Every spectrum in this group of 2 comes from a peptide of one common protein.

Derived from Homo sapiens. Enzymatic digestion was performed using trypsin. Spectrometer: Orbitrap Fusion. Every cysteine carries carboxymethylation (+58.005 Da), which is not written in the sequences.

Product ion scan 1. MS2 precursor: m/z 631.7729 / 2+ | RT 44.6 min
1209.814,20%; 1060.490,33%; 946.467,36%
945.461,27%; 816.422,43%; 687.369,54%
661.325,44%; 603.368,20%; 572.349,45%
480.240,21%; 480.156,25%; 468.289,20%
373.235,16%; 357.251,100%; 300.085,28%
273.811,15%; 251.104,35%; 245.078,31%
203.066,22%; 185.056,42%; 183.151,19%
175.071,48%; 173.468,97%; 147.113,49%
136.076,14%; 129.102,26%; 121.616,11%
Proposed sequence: DSDEEDSQPLK (99%)
Fragment matches: 129.102: y1-H2O, 147.113: y1, 175.071: a2, 185.056: b2-H2O, 203.066: b2, 245.078: internal DE, 300.085: b3-H2O, 357.251: y3, 468.289: y4-NH3, 572.349: y5, 687.369: y6, 816.422: y7, 945.461: y8, 1060.490: y9

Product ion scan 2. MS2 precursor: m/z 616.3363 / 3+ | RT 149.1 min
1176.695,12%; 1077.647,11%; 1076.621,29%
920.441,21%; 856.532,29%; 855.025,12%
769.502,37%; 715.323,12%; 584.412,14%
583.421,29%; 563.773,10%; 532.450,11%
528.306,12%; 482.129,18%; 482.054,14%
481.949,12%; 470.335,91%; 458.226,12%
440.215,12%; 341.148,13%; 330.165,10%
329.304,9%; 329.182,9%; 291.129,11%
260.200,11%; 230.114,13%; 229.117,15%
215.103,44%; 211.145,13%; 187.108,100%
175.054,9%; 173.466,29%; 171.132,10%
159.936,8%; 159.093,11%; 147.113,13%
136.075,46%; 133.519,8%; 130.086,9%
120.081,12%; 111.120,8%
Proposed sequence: DVVETQVGYSWLPLLK (99%)
Fragment matches: 130.086: y1-NH3, 136.075: imm Y, 147.113: y1, 159.093: imm W, 187.108: a2, 211.145: internal LP, 215.103: b2, 229.117: internal VE, 230.114: internal TQ, 260.200: y2, 329.182: internal TQV, 330.165: internal VET, 458.226: internal VETQ, 470.335: y4, 583.421: y5, 769.502: y6, 856.532: y7, 1076.621: y9

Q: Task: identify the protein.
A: Dedicator of cytokinesis protein 9 (DOCK9, Q9BZ29).